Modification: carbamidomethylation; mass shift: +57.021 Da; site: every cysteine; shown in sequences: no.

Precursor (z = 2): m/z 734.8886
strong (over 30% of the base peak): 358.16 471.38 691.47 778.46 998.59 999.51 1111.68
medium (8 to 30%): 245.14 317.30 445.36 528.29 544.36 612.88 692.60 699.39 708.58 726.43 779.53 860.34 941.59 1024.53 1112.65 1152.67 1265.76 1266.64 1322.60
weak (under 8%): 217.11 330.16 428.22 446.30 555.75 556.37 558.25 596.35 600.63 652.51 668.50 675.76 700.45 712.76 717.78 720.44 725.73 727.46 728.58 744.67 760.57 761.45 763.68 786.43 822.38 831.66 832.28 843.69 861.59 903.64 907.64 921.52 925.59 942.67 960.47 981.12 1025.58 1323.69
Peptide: DEIIGYSFVQLGK
ID confidence: very high
Theoretical neutral mass: 1467.7609 Da
Precursor mass error: +1.2 ppm
Protein: NifU homolog involved in Fe-S cluster formation (B2M23_11430, A0AAC9W3I2)
Location: 181-193
Order taken from the database: D1-E2, Y6-S7
Assignments:
998.59,y9
778.46,y7 or b7
691.47,y6
1111.68,y10
358.16,b3
999.51,y9 isotope
471.38,b4 or y8++
1024.53,b9
1265.76,b11
1112.65,y10 isotope
941.59,y8
528.29,b5
612.88,y11++
544.36,y5
245.14,b2
1266.64,b11 isotope
1152.67,b10
445.36,y4
317.30,y3
692.60,y6 isotope
1322.60,b12
330.16,a3
1025.58,b9 isotope
428.22,y4-NH3
942.67,y8 isotope
925.59,b8
556.37,y10++
1323.69,b12 isotope
217.11,a2
446.30,y4 isotope

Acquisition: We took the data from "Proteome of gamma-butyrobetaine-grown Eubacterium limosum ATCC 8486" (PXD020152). The sample under study is from Eubacterium limosum. Digestion of the proteins employed trypsin. Analysis was carried out on Orbitrap Fusion. The fragment scans are low resolution (about ±0.5 m/z).